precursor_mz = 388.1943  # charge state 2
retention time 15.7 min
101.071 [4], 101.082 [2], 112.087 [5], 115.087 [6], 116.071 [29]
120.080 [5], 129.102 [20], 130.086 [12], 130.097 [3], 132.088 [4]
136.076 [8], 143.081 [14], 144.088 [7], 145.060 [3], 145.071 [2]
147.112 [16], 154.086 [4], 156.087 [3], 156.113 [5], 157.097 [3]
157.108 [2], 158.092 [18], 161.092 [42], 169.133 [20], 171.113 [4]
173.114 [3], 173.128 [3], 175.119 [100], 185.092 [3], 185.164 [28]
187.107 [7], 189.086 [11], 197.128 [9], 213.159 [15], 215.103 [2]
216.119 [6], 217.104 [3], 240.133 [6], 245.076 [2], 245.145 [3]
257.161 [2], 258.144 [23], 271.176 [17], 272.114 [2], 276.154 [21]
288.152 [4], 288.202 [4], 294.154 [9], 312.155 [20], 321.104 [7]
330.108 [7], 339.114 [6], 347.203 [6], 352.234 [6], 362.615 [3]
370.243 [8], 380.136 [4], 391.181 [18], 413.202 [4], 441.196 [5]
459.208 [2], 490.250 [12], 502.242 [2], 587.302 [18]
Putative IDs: {"TSPVDEK": 0.99}
Chemical formula: C32H54N8O14 | Calculated monoisotopic mass: 774.3759 Da | Explained intensity: 35% | Bond coverage: 5 of 6 | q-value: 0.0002 | Protein match: Angiotensinogen (AGT, P01019) | Location: 67-73 | Neutral mass: 774.374 Da | Stretches of unproven order: T1-S2
Annotation: y1-H2O = 129.102, y1-NH3 = 130.086, y1 = 147.112, a2 = 161.092, b2 = 189.086, a3 = 258.144, y2 = 276.154, y5++ = 294.154, internal-PVD = 312.155, y3 = 391.181, internal-PVDE = 441.196, y4 = 490.250, y5 = 587.302

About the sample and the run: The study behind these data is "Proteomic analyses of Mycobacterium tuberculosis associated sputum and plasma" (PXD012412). Organisms in this study: Mycobacterium tuberculosis and Homo sapiens. Conditions of this sample: material: blood plasma; extract: FASP tryptic digest. Digestion of the proteins employed trypsin. Fragmentation by HCD; spectra measured on Q Exactive.